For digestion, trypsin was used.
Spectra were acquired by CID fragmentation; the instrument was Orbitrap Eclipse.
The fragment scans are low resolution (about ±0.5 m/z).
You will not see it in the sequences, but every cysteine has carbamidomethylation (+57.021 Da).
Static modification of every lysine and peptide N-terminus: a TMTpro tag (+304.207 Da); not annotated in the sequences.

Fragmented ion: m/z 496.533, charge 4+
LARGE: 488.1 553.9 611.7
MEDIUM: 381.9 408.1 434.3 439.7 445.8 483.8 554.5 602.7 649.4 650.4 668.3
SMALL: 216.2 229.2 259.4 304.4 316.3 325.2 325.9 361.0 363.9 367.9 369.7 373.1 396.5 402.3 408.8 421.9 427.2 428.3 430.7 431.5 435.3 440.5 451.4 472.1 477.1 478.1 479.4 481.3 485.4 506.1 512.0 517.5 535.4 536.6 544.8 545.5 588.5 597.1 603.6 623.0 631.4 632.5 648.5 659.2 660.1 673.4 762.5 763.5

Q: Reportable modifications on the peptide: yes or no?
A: Negative.

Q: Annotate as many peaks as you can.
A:
y2 2+ +RK	304.4
y4 2+ +AL	396.5
y8 2+	611.7
y8 3+	408.1
y9 2+ +L	668.3
y9 3+	445.8
y10 3+ +N	483.8
b1 +E	434.3
b2 +T	535.4
b3 +N	649.4
b4 2+ +L	381.9
y8-H2O 2+ or y8-NH3 2+	602.7
b1 isotope	435.3
b2 isotope	536.6
b3 isotope	650.4

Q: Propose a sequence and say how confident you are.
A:
  ETNLDNNSALRK (prob. 0.99)

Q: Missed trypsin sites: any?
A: The sequence shows 1: after R11.

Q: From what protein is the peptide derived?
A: Protein-lysine 6-oxidase (DEJ46_37965, A0A5P2B4V0), residues 550 to 561.